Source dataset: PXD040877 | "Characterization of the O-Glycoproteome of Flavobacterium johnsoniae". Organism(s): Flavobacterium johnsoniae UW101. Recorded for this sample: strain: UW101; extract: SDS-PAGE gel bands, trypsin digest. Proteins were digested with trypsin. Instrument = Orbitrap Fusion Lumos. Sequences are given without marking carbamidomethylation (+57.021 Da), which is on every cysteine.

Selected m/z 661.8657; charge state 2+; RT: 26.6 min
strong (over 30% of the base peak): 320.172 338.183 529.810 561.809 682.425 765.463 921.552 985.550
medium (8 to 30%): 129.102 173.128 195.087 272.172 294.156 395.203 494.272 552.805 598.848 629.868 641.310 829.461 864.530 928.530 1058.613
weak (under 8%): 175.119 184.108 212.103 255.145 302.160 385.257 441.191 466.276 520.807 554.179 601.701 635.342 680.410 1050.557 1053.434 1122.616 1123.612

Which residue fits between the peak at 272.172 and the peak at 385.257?
Taking the difference yields 113.085, in agreement with leucine or isoleucine (L/I), residue mass 113.084.

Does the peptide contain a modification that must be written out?
Yes, specifically oxidation on M6.

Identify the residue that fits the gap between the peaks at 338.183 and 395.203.
The difference is 57.020, which corresponds to glycine (G), residue mass 57.021.

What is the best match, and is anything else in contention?
SIHGVM[Oxidation]PVTIPR
ID confidence: confident, 99%

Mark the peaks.
921.552 = y9-CH4SO, 561.809 = y10 2+, 529.810 = y10-CH4SO 2+, 985.550 = y9, 338.183 = b3, 682.425 = y6, 765.463 = y7-CH4SO, 320.172 = b3-H2O, 829.461 = y7, 629.868 = prec-CH4SO 2+, 395.203 = b4, 864.530 = y8-CH4SO, 195.087 = int HG, 641.310 = b6, 1058.613 = y10-CH4SO, 173.128 = a2, 272.172 = y2, 494.272 = b5, 928.530 = y8, 294.156 = int HGV, 552.805 = y10-H2O 2+, 255.145 = y2-NH3, 441.191 = int HGVM[Oxidation], 466.276 = a5, 1123.612 = y10 isotope, 175.119 = y1, 385.257 = y3, 1122.616 = y10

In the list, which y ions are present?
y1, y2, y3, y6, y7, y8, y9 and y10.